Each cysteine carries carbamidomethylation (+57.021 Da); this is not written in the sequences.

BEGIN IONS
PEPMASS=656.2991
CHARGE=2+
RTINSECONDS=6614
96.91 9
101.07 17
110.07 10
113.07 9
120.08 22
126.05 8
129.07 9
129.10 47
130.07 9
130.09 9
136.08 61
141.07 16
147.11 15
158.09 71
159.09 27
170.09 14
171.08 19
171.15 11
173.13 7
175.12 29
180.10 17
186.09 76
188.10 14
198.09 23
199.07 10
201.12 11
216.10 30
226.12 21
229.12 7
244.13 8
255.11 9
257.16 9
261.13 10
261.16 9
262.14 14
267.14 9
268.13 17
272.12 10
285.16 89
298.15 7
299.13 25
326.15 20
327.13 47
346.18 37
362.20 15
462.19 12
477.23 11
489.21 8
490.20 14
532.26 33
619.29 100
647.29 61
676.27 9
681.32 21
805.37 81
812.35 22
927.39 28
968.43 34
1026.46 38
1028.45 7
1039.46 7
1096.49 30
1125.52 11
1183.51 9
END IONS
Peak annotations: y1 +R = 175.12 | y3 +GN = 346.18 | y4 +W = 532.26 | y5 +S = 619.29 | y6 +W = 805.37 | y7 +Y = 968.43 | y8 +A = 1039.46 | y9 +G = 1096.49 | y10 +S = 1183.51 | b2 +QS = 216.10 | y1-NH3 = 158.09 | b2-H2O = 198.09 | b2-NH3 = 199.07 | b3-H2O = 255.11 | b4-H2O = 326.15 | b4-NH3 = 327.13 | b5-H2O = 489.21 | b5-NH3 = 490.20 | b6-NH3 = 676.27 | a1 = 101.07 | a2 = 188.10 | precursor-H2O++ = 647.29 | int GA = 129.07 | imm. Y = 136.08 | imm. W = 159.09
Ranking:
1. QSGAYWSWGNR	confident, 99%
Modified residues: none
Calculated monoisotopic mass: 1310.5792 Da
Explained intensity: 53%
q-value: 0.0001
Measured neutral mass: 1310.584 Da

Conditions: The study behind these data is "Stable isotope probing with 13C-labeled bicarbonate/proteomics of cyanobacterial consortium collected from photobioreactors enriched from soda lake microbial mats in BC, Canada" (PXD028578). Recorded for this sample: organism: cyanobacterial consortium (Candidatus Phormidium alkaliphilum with heterotrophic bacteria); material: cell pellet; treatment: 13C-bicarbonate (2% 13C); setting: stirred photobioreactor, 16:8 h light:dark. Protease for the digest: trypsin. The fragmentation method was HCD, and the measurements were made on Q Exactive.